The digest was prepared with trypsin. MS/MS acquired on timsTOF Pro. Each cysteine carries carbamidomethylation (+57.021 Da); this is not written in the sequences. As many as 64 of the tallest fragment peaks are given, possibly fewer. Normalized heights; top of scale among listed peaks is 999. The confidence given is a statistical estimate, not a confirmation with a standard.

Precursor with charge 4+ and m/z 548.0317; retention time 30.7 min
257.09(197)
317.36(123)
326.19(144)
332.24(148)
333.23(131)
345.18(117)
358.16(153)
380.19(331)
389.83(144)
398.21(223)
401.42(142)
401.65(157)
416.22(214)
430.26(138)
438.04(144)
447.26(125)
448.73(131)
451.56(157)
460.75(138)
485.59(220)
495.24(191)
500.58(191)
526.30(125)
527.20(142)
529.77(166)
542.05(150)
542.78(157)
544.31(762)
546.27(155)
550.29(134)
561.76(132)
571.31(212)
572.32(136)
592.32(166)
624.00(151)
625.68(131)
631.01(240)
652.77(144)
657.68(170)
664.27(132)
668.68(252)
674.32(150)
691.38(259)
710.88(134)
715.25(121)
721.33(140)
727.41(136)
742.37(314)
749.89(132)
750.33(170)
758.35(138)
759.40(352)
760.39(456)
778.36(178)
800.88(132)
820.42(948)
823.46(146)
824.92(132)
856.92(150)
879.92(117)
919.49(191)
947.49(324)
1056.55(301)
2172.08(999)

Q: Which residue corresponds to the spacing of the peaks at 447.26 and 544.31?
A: The gap is 97.05, which matches proline (P), residue mass 97.05.

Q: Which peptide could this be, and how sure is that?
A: WDEIKPQVHHVEFPDGKK (0.99)

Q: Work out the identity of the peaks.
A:
358.16  DEI internal
447.26  y4
526.30  y5-H2O
544.31  y5
691.38  y6
710.88  y12++
749.89  b12++
759.40  y13++
820.42  y7
823.46  y14++
919.49  y8
1056.55  y9

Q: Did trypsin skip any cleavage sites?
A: 1 in total, after K17.

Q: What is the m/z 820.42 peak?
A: The identity of the m/z 820.42 peak is y7: the last 7 residues (EFPDGKK), charge 1+.

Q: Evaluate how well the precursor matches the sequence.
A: The calculated m/z equals 548.0339; accordingly, the error equals -4.0 ppm.